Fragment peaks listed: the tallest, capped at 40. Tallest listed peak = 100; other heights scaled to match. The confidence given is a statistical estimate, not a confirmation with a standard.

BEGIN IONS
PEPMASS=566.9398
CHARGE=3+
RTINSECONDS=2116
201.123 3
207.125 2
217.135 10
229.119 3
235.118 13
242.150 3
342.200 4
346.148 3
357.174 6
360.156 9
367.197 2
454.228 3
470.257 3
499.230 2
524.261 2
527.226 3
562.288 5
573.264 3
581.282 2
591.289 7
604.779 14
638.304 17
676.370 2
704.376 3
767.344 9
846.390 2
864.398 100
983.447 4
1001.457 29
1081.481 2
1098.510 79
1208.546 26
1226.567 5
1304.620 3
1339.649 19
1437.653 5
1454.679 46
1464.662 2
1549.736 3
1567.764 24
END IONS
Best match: MLDLQPHPEGGWYR
Confidence: very strong, 99%
PTMs: none
Formula: C77H111N21O21S
Theoretical neutral mass: 1697.7984 Da
Share of listed intensity explained: 87%
Cleavages seen: 11 of 13
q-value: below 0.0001
Protein match: Cupin superfamily protein (CCNA_00552, A0A0H3C403)
Taxon: Caulobacter vibrioides
Precursor neutral mass: 1697.798 Da
Residues whose order the peaks leave open: W12-R14
Identified fragments: y7 = 864.398, y9 = 1098.510, y12 = 1454.679, y8 = 1001.457, y13 = 1567.764, y11 = 1339.649, y5 = 638.304, y10-H2O^2+ = 604.779, int PH = 235.118, a2 = 217.135, y6 = 767.344, b3 = 360.156, int DLQ = 357.174, y12-NH3 = 1437.653, y10 = 1226.567, int LDL = 342.200, y8-H2O = 983.447, int LD-CO = 201.123, int LDLQ = 470.257, int LQ = 242.150, int PEGGW = 527.226, int DLQP = 454.228, int LD = 229.119, y9-NH3 = 1081.481, y7-H2O = 846.390, y4 = 581.282, y3 = 524.261, int PH-CO = 207.125

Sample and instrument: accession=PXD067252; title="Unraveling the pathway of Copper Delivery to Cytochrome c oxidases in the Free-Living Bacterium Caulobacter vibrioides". In terms of species, the sample is from Caulobacter vibrioides NA1000. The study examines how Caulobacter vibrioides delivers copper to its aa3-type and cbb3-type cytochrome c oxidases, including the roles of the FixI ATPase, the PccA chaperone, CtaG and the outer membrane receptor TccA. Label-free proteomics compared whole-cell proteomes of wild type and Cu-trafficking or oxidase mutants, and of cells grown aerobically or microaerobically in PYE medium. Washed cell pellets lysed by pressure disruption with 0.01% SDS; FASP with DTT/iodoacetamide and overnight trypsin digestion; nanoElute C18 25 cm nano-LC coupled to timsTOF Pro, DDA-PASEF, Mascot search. Sample details: strain: NA1000; material: whole cells. Proteins were cut into peptides with trypsin. Mass spectrometer used: timsTOF Pro.